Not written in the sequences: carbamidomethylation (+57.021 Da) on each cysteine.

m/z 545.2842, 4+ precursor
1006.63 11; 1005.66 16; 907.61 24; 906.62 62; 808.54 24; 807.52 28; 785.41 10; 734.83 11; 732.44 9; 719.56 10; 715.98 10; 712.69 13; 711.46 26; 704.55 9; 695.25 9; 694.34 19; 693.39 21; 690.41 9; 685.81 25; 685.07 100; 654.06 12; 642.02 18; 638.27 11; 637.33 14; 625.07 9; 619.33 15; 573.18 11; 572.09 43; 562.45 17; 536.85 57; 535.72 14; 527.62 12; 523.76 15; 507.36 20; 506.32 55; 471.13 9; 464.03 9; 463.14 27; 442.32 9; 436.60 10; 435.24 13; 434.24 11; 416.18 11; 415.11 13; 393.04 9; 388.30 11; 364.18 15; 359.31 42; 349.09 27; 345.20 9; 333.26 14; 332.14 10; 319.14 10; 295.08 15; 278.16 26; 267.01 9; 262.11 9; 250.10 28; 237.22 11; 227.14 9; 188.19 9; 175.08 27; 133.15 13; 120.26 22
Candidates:
#1 NYAFNTVPEHVVGLMFALR (0.99)
Modified residues: none
Precursor error: -0.7 ppm
Matched intensity: 45%
Residues whose order the peaks leave open: N1-Y2, A3-T6, P8-E9, G13-M15, A17-R19
Fragment matches:
120.26 → immonium F
175.08 → y1 or b3^2+
278.16 → b2
332.14 → b3-NH3
359.31 → y3
506.32 → y4
507.36 → y4 iso1
572.09 → y10^2+
685.07 → y12^2+
693.39 → b6-H2O
711.46 → b6
732.44 → y6-H2O
807.52 → y7
906.62 → y8
907.61 → y8 iso1
1005.66 → y9
1006.63 → y9 iso1

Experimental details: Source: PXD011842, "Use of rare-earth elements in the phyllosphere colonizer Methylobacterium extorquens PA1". The sample was prepared from Methylorubrum extorquens PA1. Sample conditions: strain: PA1; material: bacterial cells. The proteins had been digested by trypsin. The instrument was Orbitrap Fusion, and the fragmentation method was HCD. Expect fragment mass errors of up to 0.5 m/z.